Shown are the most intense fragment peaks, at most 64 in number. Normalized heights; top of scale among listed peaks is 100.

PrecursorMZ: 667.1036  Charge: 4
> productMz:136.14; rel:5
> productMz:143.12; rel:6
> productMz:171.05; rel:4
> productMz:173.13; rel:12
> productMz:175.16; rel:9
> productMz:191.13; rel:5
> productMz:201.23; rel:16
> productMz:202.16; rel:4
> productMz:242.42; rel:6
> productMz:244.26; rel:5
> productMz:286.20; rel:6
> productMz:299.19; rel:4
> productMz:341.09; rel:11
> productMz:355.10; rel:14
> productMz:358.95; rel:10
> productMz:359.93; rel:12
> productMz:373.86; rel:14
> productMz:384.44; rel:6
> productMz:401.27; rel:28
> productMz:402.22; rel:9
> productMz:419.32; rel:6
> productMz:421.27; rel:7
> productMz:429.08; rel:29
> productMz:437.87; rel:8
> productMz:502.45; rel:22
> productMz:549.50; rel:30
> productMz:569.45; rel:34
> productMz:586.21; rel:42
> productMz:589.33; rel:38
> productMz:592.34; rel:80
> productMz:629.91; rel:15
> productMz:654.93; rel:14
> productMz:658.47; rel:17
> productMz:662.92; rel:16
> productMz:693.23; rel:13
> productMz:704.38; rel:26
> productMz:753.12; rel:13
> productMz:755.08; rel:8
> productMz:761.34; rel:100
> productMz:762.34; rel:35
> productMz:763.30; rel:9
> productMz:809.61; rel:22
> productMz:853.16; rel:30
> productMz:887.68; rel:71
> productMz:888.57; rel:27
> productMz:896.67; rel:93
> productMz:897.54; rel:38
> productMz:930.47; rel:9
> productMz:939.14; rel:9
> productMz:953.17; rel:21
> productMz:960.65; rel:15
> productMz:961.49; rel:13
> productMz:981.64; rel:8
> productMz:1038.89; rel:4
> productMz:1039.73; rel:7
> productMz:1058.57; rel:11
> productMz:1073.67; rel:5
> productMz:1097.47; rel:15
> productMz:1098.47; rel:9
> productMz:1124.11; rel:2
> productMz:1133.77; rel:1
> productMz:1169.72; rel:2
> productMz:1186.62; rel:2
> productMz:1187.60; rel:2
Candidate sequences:
#1 (+42.01)-SIRLPHSIDRLSSLSSLGDSTPER (0.99)
Mods: acetylation on the N-terminus | Calculated mass: 2664.3831 Da | Bonds covered: 10 of 23 | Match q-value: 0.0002 | Neutral mass: 2664.385 Da
Marked peaks:
> productMz:136.14; rel:5; ann:?
> productMz:143.12; rel:6; ann:?
> productMz:171.05; rel:4; ann:?
> productMz:173.13; rel:12; ann:?
> productMz:175.16; rel:9; ann:y1
> productMz:191.13; rel:5; ann:?
> productMz:201.23; rel:16; ann:y3++
> productMz:202.16; rel:4; ann:?
> productMz:242.42; rel:6; ann:?
> productMz:244.26; rel:5; ann:?
> productMz:286.20; rel:6; ann:y2-H2O
> productMz:299.19; rel:4; ann:?
> productMz:341.09; rel:11; ann:?
> productMz:355.10; rel:14; ann:?
> productMz:358.95; rel:10; ann:?
> productMz:359.93; rel:12; ann:?
> productMz:373.86; rel:14; ann:b6++
> productMz:384.44; rel:6; ann:?
> productMz:401.27; rel:28; ann:y3
> productMz:402.22; rel:9; ann:y3 iso1
> productMz:419.32; rel:6; ann:?
> productMz:421.27; rel:7; ann:?
> productMz:429.08; rel:29; ann:?
> productMz:437.87; rel:8; ann:y8++
> productMz:502.45; rel:22; ann:y4 or b13+++
> productMz:549.50; rel:30; ann:?
> productMz:569.45; rel:34; ann:b15+++
> productMz:586.21; rel:42; ann:?
> productMz:589.33; rel:38; ann:y5
> productMz:592.34; rel:80; ann:?
> productMz:629.91; rel:15; ann:?
> productMz:654.93; rel:14; ann:b18+++
> productMz:658.47; rel:17; ann:?
> productMz:662.92; rel:16; ann:precursor-H2O++++
> productMz:693.23; rel:13; ann:b19+++
> productMz:704.38; rel:26; ann:y6
> productMz:753.12; rel:13; ann:b13++
> productMz:755.08; rel:8; ann:?
> productMz:761.34; rel:100; ann:y7
> productMz:762.34; rel:35; ann:y7 iso1
> productMz:763.30; rel:9; ann:?
> productMz:809.61; rel:22; ann:b14++
> productMz:853.16; rel:30; ann:b15++
> productMz:887.68; rel:71; ann:b16-H2O++
> productMz:888.57; rel:27; ann:?
> productMz:896.67; rel:93; ann:b16++
> productMz:897.54; rel:38; ann:?
> productMz:930.47; rel:9; ann:?
> productMz:939.14; rel:9; ann:?
> productMz:953.17; rel:21; ann:b17++
> productMz:960.65; rel:15; ann:y18++
> productMz:961.49; rel:13; ann:y9
> productMz:981.64; rel:8; ann:b18++
> productMz:1038.89; rel:4; ann:?
> productMz:1039.73; rel:7; ann:?
> productMz:1058.57; rel:11; ann:?
> productMz:1073.67; rel:5; ann:b20-H2O++
> productMz:1097.47; rel:15; ann:?
> productMz:1098.47; rel:9; ann:?
> productMz:1124.11; rel:2; ann:b21-H2O++
> productMz:1133.77; rel:1; ann:?
> productMz:1169.72; rel:2; ann:?
> productMz:1186.62; rel:2; ann:?
> productMz:1187.60; rel:2; ann:?

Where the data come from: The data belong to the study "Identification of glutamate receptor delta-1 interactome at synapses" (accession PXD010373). Organism of origin: Mus musculus. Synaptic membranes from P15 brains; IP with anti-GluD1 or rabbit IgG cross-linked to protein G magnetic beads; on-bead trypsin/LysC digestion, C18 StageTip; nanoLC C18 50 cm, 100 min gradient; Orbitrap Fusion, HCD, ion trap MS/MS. Recorded for this sample: strain: Swiss; material: brain synaptic membrane fraction; time: postnatal day 15; extract: immunoprecipitation, on-bead tryptic digest. The proteins underwent trypsin digestion. Instrument: Orbitrap Fusion Lumos; fragmentation: HCD. Fragment tolerance: 0.5 m/z.